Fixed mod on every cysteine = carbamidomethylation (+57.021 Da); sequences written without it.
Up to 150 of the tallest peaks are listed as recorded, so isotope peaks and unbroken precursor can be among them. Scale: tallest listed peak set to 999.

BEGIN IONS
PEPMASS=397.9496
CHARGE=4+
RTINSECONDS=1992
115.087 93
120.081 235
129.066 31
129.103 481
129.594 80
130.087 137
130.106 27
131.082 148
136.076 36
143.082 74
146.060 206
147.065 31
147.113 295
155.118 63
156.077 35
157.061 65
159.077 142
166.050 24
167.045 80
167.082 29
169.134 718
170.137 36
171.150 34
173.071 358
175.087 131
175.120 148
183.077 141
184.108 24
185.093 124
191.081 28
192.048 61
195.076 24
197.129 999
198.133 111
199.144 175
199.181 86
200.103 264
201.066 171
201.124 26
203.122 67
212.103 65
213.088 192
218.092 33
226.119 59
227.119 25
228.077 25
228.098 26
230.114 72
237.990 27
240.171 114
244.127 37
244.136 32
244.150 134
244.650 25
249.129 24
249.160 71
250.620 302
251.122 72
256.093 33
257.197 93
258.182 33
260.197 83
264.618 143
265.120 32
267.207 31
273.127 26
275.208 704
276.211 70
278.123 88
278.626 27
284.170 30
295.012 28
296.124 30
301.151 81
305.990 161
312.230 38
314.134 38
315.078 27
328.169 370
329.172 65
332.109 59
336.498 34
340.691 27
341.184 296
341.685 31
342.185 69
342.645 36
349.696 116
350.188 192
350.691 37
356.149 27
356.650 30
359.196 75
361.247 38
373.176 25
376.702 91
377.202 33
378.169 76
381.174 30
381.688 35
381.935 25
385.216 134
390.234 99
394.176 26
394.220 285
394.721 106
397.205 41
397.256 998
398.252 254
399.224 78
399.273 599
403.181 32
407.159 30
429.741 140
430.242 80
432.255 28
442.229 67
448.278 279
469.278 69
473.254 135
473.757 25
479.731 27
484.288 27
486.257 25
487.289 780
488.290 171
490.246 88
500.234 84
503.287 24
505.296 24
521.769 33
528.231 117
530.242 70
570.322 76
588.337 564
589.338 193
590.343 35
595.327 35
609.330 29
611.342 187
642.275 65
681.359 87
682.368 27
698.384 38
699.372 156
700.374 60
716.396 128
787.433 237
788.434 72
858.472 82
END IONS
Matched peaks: 147.113 -> y1; 275.208 -> y2; 390.234 -> y3; 487.289 -> y4; 244.150 -> y4²⁺; 588.337 -> y5; 716.396 -> y6; 787.433 -> y7; 394.220 -> y7²⁺; 858.472 -> y8; 429.741 -> y8²⁺; 473.254 -> y9²⁺; 197.129 -> b2; 530.242 -> b4; 129.103 -> y1-H2O; 130.087 -> y1-NH3; 257.197 -> y2-H2O; 258.182 -> y2-NH3; 129.594 -> y2-NH3²⁺; 469.278 -> y4-H2O; 570.322 -> y5-H2O; 698.384 -> y6-H2O; 699.372 -> y6-NH3; 349.696 -> y6-H2O²⁺; 350.188 -> y6-NH3²⁺; 385.216 -> y7-H2O²⁺; 521.769 -> y10-NH3²⁺; 169.134 -> a2; 115.087 -> internal-AA-CO; 131.082 -> internal-SA-CO; 143.082 -> internal-AA; 159.077 -> internal-SA; 185.093 -> internal-PD-CO; 200.103 -> internal-AQ; 212.103 -> internal-QT-H2O; 213.088 -> internal-PD; 230.114 -> internal-QT; 296.124 -> internal-TPD-H2O; 301.151 -> internal-AQT; 314.134 -> internal-TPD; 341.184 -> internal-PDK; 442.229 -> internal-TPDK; 130.106 -> y1-H2O+i; 170.137 -> a2+i; 198.133 -> b2+i; 244.650 -> y4²⁺+i; 276.211 -> y2+i; 342.185 -> internal-PDK+i; 350.691 -> y6-NH3²⁺+i; 394.721 -> y7²⁺+i; 430.242 -> y8²⁺+i; 473.757 -> y9²⁺+i; 488.290 -> y4+i; 589.338 -> y5+i; 590.343 -> y5+2i; 700.374 -> y6-NH3+i; 788.434 -> y7+i
Suggested sequence: PVM(ox)WNSAAQTPDKK
Conf.: 95%
Chemical formula: C69H109N19O22S
Intensity explained: 54%
Protein match: Raftlin-2 (RFTN2, Q52LD8)
Organism: Homo sapiens
Observed mass: 1587.769 Da

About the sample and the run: The sample was sourced from Homo sapiens. Digestion enzyme: trypsin. Method used for fragmentation: HCD.